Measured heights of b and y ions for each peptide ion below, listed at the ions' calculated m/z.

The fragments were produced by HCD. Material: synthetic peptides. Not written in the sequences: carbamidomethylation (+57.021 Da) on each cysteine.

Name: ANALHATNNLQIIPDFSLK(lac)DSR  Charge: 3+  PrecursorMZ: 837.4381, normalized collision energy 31
<peaks>
[1136.558:999] (y9),
[262.151:347] (y2),
[1020.522:274] (b10),
[510.765:261] (b10++),
[568.783:257] (y9++),
[907.438:254] (b9),
[631.336:252] (b12++),
[924.479:226] (y7),
[1148.581:196] (b11),
[1249.642:187] (y10),
[454.223:153] (b9++),
[186.087:138] (b2),
[574.794:135] (b11++),
[175.119:131] (y1),
[578.305:81] (b6),
[1362.726:81] (y11),
[777.410:79] (y6),
[577.294:61] (y4),
[679.352:58] (b7),
[690.378:56] (y5),
[1002.523:55] (y17++),
[1039.505:40] (y8),
[507.267:38] (b5),
[1374.749:31] (b13),
[1261.665:27] (b12),
[377.178:25] (y3),
[257.124:14] (b3),
[967.510:10] (b18++),
[1490.785:7] (y12),
[859.460:6] (y14++)
</peaks>

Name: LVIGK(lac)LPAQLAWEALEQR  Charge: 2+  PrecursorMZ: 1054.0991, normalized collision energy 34
<peaks>
[1411.733:999] (y12),
[1524.817:151] (y13),
[1002.500:125] (y8),
[583.381:101] (b5),
[213.160:95] (b2),
[1115.584:90] (y9),
[931.463:84] (y7),
[616.341:82] (y5),
[303.178:76] (y2),
[1781.954:55] (y15),
[175.119:53] (y1),
[745.384:50] (y6),
[1243.643:45] (y10),
[1314.680:43] (y11),
[326.244:33] (b3),
[545.304:29] (y4),
[432.220:28] (y3),
[383.265:24] (b4),
[696.465:18] (b6),
[1724.933:16] (y14)
</peaks>

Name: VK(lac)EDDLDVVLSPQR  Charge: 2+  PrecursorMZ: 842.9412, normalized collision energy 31
<peaks>
[175.119:999] (y1),
[300.192:733] (b2),
[487.262:591] (y4),
[1385.691:591] (y12),
[600.346:513] (y5),
[400.230:507] (y3),
[699.415:453] (y6),
[913.510:430] (y8),
[1256.648:424] (y11),
[798.483:411] (y7),
[429.234:309] (b3),
[1141.621:285] (y10),
[544.261:228] (b4),
[1026.594:227] (y9),
[986.468:132] (b8),
[659.288:94] (b5),
[772.372:89] (b6),
[571.314:73] (y10++),
[887.399:55] (b7),
[1085.536:39] (b9)
</peaks>

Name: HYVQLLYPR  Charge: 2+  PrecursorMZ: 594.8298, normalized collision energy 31
<peaks>
[175.119:999] (y1),
[301.130:708] (b2),
[789.462:654] (y6),
[888.530:616] (y7),
[1051.594:610] (y8),
[548.319:297] (y4),
[272.172:296] (y2),
[661.403:254] (y5),
[435.235:213] (y3),
[400.198:162] (b3),
[528.257:135] (b4),
[641.341:133] (b5),
[917.488:75] (b7),
[754.425:75] (b6),
[274.663:32] (y4++)
</peaks>

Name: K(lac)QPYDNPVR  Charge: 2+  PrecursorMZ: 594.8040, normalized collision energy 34
<peaks>
[860.426:999] (y7),
[175.119:683] (y1),
[329.182:272] (b2),
[485.283:177] (y4),
[600.310:67] (y5),
[763.373:67] (y6),
[371.240:59] (y3),
[430.717:48] (y7++)
</peaks>

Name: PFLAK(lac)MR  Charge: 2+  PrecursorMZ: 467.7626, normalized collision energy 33
<peaks>
[690.397:999] (y5),
[837.465:812] (y6),
[245.128:597] (b2),
[577.313:484] (y4),
[175.119:348] (y1),
[358.213:50] (b3)
</peaks>

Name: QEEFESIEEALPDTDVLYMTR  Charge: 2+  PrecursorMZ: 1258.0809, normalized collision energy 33
<peaks>
[1210.577:999] (y10),
[782.423:248] (y6),
[998.498:243] (y8),
[1652.784:211] (y14),
[1394.698:199] (y12),
[1323.661:188] (y11),
[387.151:147] (b3),
[1523.741:144] (y13),
[175.119:137] (y1),
[258.108:127] (b2),
[570.270:84] (y4),
[1852.900:72] (y16),
[683.354:61] (y5),
[534.219:54] (b4),
[1765.868:53] (y15),
[407.207:49] (y3),
[276.167:28] (y2)
</peaks>

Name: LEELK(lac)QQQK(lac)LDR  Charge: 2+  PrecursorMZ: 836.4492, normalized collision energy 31
<peaks>
[987.522:999] (y7),
[243.134:899] (b2),
[372.177:734] (b3),
[859.463:642] (y6),
[1187.638:524] (y8),
[175.119:465] (y1),
[731.405:360] (y5),
[290.146:336] (y2),
[403.230:329] (y3),
[603.346:304] (y4),
[1300.722:187] (y9),
[1429.765:178] (y10),
[594.323:172] (y8++),
[485.261:156] (b4),
[685.377:112] (b5),
[650.865:47] (y9++),
[813.435:46] (b6),
[1069.552:26] (b8),
[715.386:21] (y10++),
[941.494:19] (b7),
[1558.807:14] (y11),
[471.251:14] (b7++),
[1269.668:10] (b9),
[1382.753:6] (b10),
[749.393:4] (b11++),
[1497.780:1] (b11)
</peaks>

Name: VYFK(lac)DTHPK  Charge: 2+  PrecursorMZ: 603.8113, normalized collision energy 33
<peaks>
[944.484:999] (y7),
[797.415:561] (y6),
[244.166:435] (y2),
[263.139:373] (b2),
[597.299:333] (y5),
[472.745:326] (y7++),
[482.272:189] (y4),
[1107.547:181] (y8),
[554.277:115] (y8++),
[381.224:89] (y3),
[147.113:58] (y1),
[399.211:27] (y6++),
[963.457:22] (b7),
[410.207:21] (b3),
[482.232:17] (b7++)
</peaks>